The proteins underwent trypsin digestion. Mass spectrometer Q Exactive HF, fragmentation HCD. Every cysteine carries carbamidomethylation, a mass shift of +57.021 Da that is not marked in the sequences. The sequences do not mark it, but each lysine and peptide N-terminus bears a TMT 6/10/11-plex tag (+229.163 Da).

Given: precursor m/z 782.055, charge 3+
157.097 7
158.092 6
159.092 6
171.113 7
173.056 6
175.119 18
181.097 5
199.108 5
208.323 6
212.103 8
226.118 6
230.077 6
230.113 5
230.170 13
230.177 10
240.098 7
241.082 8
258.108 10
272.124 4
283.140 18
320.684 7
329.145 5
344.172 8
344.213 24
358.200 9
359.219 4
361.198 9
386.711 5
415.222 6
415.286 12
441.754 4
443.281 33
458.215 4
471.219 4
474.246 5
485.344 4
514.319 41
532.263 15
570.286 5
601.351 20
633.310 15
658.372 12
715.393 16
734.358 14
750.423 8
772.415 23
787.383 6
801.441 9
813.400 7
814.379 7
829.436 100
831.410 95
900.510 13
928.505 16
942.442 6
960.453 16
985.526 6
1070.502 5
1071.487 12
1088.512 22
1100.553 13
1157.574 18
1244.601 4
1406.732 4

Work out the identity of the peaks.
175.119  y(1)
361.198  y(2)
532.263  y(4)
633.310  y(5)
734.358  y(6)
831.410  y(7)
960.453  y(8)
1088.512  y(9)
1244.601  y(11)
344.213  b(1)
443.281  b(2)
514.319  b(3)
601.351  b(4)
658.372  b(5)
715.393  b(6)
772.415  b(7)
829.436  b(8)
928.505  b(9)
985.526  b(10)
1100.553  b(11)
1157.574  b(12)
158.092  y(1)-NH3
344.172  y(2)-NH3
458.215  y(3)-NH3
813.400  y(7)-H2O
814.379  y(7)-NH3
942.442  y(8)-H2O
1070.502  y(9)-H2O
1071.487  y(9)-NH3
415.286  a(2)
801.441  a(8)
900.510  a(9)
157.097  internal GV
171.113  internal VA
173.056  internal GD
181.097  internal PT-H2O
199.108  internal PT
230.077  internal GDG
230.113  internal QE-CO
240.098  internal QE-H2O
258.108  internal QE
272.124  internal VGD
329.145  internal GVGD
471.219  internal PTTGN
159.092  imm. W
230.170  whole tag

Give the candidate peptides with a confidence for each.
NVASGGGGVGDGVQEPTTGNWR
Probability correct: 99%

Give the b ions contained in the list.
b1, b2, b3, b4, b5, b6, b7, b8, b9, b10, b11 and b12.

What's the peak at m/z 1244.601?
The peak at m/z 1244.601 comes from y(11), that is, the last 11 residues (GVQEPTTGNWR), charge 1+.

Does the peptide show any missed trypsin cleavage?
No.